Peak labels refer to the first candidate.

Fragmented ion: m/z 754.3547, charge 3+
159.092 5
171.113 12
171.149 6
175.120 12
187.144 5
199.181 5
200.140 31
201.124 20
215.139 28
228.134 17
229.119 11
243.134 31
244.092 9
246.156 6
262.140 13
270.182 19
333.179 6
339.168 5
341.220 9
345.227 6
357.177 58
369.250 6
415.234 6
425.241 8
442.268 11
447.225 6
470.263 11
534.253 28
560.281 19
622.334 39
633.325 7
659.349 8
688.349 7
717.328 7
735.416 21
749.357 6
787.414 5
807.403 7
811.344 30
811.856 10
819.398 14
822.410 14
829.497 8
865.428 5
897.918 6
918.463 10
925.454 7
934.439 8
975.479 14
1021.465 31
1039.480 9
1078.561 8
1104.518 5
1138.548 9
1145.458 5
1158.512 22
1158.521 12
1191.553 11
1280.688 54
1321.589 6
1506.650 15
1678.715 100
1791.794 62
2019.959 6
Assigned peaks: imm. W at 159.092, internal LG at 171.113, internal NL-CO at 200.140, a2 at 215.139, internal NL at 228.134, b2 at 243.134, internal EN at 244.092, y2 at 262.140, y3 at 333.179, b3-H2O at 339.168, internal NLL at 341.220, b3 at 357.177, a4 at 442.268, y4 at 447.225, b4 at 470.263, y5 at 534.253, y6 at 633.325, y14^2+ at 811.344, y7 at 819.398, y8 at 934.439, y9 at 1021.465, y10 at 1158.521, y11 at 1321.589, y13 at 1506.650, y15 at 1678.715, y16 at 1791.794
Proposed peptide: LENLLGN(+0.98)GQYHSDWVSNADK
Assignment confidence: probable, 95%
PTMs: deamidation on N7; Precursor error: +1.2 ppm; Backbone bonds with an ion: 16 of 19; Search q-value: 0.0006; Stretches of unproven order: L1-E2, G8-Q9, D19-K20

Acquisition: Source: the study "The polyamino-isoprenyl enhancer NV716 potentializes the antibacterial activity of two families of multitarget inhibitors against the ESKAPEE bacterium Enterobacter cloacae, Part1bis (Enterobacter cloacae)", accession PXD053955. The sample was obtained from Enterobacter cloacae. The proteins were cleaved with trypsin. Instrument used: Q Exactive Plus. The software merged each recognised isotope cluster into one peak at charge 1.